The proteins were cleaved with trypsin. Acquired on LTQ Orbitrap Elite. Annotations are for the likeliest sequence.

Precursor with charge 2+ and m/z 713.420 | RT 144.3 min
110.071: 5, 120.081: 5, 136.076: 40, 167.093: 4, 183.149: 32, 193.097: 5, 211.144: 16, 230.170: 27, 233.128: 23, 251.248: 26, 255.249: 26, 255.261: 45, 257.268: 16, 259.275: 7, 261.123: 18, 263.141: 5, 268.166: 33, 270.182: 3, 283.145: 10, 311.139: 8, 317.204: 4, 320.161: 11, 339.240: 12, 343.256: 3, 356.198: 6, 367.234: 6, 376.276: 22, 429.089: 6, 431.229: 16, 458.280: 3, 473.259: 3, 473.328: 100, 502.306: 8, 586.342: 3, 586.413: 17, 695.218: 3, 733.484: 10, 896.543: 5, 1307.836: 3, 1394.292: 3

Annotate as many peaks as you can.
m/z 473.328: y2
m/z 136.076: immonium Y
m/z 268.166: int. PIG
m/z 183.149: int. PI-CO
m/z 230.170: intact tag
m/z 233.128: a2
m/z 376.276: y1
m/z 261.123: b2
m/z 586.413: y3
m/z 211.144: int. PI
m/z 431.229: b4
m/z 320.161: int. GVY
m/z 733.484: y4
m/z 283.145: int. YF-CO
m/z 311.139: int. YF
m/z 367.234: int. PIGV
m/z 356.198: b3-H2O
m/z 896.543: y5
m/z 263.141: int. VY
m/z 120.081: immonium F
m/z 270.182: int. IGV

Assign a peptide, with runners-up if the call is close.
* YPIGVYFLPK[TMT6plex]	very strong

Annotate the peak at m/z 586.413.
At m/z 586.413 the ion is y3, which denotes the last 3 residues (LPK), charge 1+.